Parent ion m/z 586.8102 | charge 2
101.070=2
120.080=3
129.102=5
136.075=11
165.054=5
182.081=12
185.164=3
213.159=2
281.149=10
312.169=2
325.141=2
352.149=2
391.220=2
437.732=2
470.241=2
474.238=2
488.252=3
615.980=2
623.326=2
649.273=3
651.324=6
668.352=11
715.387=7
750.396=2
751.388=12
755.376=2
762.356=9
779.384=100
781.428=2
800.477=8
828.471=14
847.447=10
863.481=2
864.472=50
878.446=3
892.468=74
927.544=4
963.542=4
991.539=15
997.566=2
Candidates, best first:
1) YM(ox)RALQIVY, probability 0.99
Mods: oxidation on M2
Formula: C54H85N13O14S
Calculated mass: 1171.6060 Da
Error: -0.1 ppm
Share of listed intensity explained: 82%
Bonds covered: 4 of 8
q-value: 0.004
Observed mass: 1171.606 Da
Peak labels: 101.070 Imm-Q; 136.075 Imm-Y; 182.081 y1; 185.164 internal IV-CO; 213.159 internal IV; 281.149 y2; 437.732 b7-H2O^2; 651.324 b5; 715.387 b6-CH4SO; 751.388 a6; 762.356 b6-NH3; 779.384 b6; 828.471 b7-CH4SO; 864.472 a7; 892.468 b7; 927.544 b8-CH4SO; 963.542 a8; 991.539 b8

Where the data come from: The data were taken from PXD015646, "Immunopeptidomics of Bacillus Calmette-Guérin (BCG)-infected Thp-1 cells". Experimental condition: organism: Homo sapiens infected with Mycobacterium bovis BCG; strain: THP-1; material: macrophage-like cells (PMA-differentiated); treatment: infection with BCG-GFP; extract: HLA class I-bound peptides (W6/32 immunoprecipitation); fraction: pooled odd HPLC fractions. Digestion protocol: none (no protease). Spectrometer: Orbitrap Fusion Lumos.